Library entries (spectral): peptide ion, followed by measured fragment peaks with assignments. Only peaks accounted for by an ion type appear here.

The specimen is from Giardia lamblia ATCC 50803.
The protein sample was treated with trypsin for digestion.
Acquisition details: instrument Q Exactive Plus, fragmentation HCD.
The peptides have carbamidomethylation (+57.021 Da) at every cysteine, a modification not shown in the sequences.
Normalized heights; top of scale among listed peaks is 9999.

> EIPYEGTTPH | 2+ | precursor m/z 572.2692
[84.045,1168] immonium E-H2O
[86.097,9999] immonium L/I
[102.055,855] a1
[110.072,1777] immonium H
[131.082,357] internal-GT-CO
[136.076,1555] immonium Y
[156.077,956] y1
[159.076,389] internal-GT
[215.139,2885] a2
[233.129,1518] internal-PY-CO
[235.120,369] y2-H2O
[243.133,605] b2
[253.130,1609] y2
[261.123,918] internal-PY
[390.165,363] internal-PYE
[451.206,2193] y8++
[512.245,514] y5
[623.280,337] y6-H2O
[641.289,879] y6
[804.350,618] y7
[901.401,699] y8
Est. probability: 99%